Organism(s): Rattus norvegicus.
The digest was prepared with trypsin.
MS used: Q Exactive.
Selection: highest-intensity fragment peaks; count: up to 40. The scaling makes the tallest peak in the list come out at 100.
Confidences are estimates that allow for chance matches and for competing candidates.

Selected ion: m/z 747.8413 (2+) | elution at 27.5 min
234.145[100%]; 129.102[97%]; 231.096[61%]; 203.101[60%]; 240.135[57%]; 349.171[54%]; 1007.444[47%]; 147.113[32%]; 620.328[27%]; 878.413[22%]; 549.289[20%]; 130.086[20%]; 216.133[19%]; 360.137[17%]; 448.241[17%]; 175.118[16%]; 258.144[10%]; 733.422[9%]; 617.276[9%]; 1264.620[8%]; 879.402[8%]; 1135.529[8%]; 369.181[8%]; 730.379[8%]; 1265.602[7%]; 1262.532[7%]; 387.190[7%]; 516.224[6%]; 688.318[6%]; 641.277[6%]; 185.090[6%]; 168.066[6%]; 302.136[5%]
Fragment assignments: y1 at 147.113 | y2 at 234.145 | y3 at 349.171 | y4 at 448.241 | y5 at 549.289 | y6 at 620.328 | y8 at 878.413 | y9 at 1007.444 | y10 at 1135.529 | b2 at 231.096 | b3 at 360.137 | b5 at 617.276 | y1-18 at 129.102 | y1-17 at 130.086 | y2-18 at 216.133 | y12-18(2+) at 688.318 | a2 at 203.101 | internal EK-18 at 240.135 | internal EK at 258.144 | internal EAT at 302.136 | internal EEK at 387.190
Candidate: TEEKEEEATVDSK
Confidence: 0.99
Modifications: none
Chemical formula: C60H99N15O29
Share of listed intensity explained: 88%
Bonds covered: 10 of 12
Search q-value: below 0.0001
Protein: Collagen alpha-1(XVIII) chain (Col18a1, A0A8I6GLR1)
Location: 751-763
Protein's organism: Rattus norvegicus